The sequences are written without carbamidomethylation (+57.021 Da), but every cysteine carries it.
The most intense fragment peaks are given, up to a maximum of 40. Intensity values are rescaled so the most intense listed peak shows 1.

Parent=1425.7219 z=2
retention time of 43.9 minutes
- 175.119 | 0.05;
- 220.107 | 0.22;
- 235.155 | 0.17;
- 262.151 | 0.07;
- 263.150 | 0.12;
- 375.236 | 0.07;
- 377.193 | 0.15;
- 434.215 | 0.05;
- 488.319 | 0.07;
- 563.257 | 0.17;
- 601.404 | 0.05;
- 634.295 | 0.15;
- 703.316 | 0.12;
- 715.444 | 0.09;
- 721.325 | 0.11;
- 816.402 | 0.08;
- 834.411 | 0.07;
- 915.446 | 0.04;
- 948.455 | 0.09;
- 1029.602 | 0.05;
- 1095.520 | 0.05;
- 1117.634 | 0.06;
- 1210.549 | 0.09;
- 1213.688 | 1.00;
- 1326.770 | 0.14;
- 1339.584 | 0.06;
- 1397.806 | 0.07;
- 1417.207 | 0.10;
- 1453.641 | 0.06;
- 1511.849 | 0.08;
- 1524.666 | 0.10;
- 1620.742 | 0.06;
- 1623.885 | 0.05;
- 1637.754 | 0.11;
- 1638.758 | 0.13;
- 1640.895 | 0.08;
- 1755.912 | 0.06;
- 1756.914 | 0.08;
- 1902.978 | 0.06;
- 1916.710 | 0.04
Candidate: [+26.0157]-VHNGEASLNFDENALPSSQVNLILSR, 90%
Modified residues: an acetaldehyde adduct on the N-terminus | Calculated monoisotopic mass: 2849.4308 Da | Mass error: -0.5 ppm | Matched intensity: 91% | Protein match: Uncharacterized protein (Fjoh_3420, A5FEC9) | Position in protein: 276-301 | Species: Flavobacterium johnsoniae | Precursor neutral mass: 2849.429 Da | Order not fixed by the main ion series: V1-H2, P16-S17, S18-V20
Assignments: 175.119 y1, 235.155 a2, 262.151 y2, 263.150 b2, 375.236 y3, 377.193 b3, 434.215 b4, 488.319 y4, 563.257 b5, 601.404 y5, 634.295 b6, 703.316 b7-H2O, 715.444 y6, 721.325 b7, 816.402 b8-H2O, 834.411 b8, 948.455 b9, 1029.602 y9, 1095.520 b10, 1210.549 b11, 1213.688 y11, 1326.770 y12, 1339.584 b12, 1397.806 y13, 1417.207 prec-NH3^2, 1453.641 b13, 1511.849 y14, 1524.666 b14, 1620.742 b15-NH3, 1637.754 b15, 1638.758 b15 isotope, 1640.895 y15, 1755.912 y16, 1756.914 y16 isotope, 1902.978 y17

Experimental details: Sample: Flavobacterium johnsoniae UW101. Experimental condition: strain: UW101; extract: SDS-PAGE gel bands, trypsin digest. Digestion enzyme: trypsin. The mass spectrometer was Orbitrap Fusion Lumos.